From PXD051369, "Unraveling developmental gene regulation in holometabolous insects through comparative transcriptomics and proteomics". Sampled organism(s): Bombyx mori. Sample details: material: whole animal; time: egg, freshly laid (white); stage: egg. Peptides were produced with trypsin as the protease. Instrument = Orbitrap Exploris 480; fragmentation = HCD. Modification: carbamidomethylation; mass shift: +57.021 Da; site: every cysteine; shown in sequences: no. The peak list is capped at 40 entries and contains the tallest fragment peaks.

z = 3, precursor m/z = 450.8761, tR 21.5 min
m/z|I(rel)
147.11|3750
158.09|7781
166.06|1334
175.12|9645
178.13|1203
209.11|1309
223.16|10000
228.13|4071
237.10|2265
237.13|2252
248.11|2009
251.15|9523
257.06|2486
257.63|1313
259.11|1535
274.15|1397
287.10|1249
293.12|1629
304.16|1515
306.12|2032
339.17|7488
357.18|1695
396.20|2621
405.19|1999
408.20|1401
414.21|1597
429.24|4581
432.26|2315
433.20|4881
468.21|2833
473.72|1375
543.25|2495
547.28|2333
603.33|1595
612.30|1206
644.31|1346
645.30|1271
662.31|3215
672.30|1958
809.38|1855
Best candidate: N[Ammonia-loss]AHVHFDDKER
P(correct): 70%
Not ruled out: other (30%)
Peak assignments: 158.09 [y1-NH3], 175.12 [y1], 274.15 [y4(2+)], 304.16 [y2], 306.12 [b3], 405.19 [b4], 432.26 [y3], 473.72 [y7(2+)], 547.28 [y4], 644.31 [y5-H2O], 662.31 [y5], 672.30 [b6-NH3], 809.38 [y6]